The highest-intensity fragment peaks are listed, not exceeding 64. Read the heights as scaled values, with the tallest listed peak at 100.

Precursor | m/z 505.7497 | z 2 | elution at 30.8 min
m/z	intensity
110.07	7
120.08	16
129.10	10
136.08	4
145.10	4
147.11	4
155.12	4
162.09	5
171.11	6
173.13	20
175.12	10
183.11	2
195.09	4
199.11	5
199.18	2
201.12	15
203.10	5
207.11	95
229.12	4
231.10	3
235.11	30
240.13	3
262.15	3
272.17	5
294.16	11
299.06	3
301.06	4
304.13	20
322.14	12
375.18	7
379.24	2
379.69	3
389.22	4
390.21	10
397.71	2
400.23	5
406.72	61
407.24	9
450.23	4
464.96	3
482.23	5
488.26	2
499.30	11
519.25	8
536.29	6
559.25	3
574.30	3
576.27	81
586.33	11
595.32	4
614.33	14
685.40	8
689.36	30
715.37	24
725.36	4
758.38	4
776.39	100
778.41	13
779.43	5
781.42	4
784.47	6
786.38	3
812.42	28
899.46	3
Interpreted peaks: 120.08 is immonium F; 171.11 is int LG; 173.13 is int SL-CO; 175.12 is y1; 183.11 is int SL-H2O; 201.12 is int SL; 207.11 is a2; 235.11 is b2; 262.15 is y2; 304.13 is b3-H2O; 322.14 is b3; 379.69 is y7-H2O^2+; 390.21 is y3; 519.25 is y4; 559.25 is y5-NH3; 576.27 is y5; 689.36 is y6; 758.38 is y7-H2O; 776.39 is y7
ID: SFSLGEQSR
Posterior probability: 99%
Could also be: n/a
Modifications: none
Molecular formula: C42H67N13O16
Calculated monoisotopic mass: 1009.4829 Da
Error: +2.0 ppm
Share of listed intensity explained: 58%
Cleavages seen: 7 of 8
Species: Homo sapiens
Precursor neutral mass: 1009.485 Da
Residues the ladder does not order: S1-F2

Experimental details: The sample was sourced from Homo sapiens. The fragments were produced by HCD.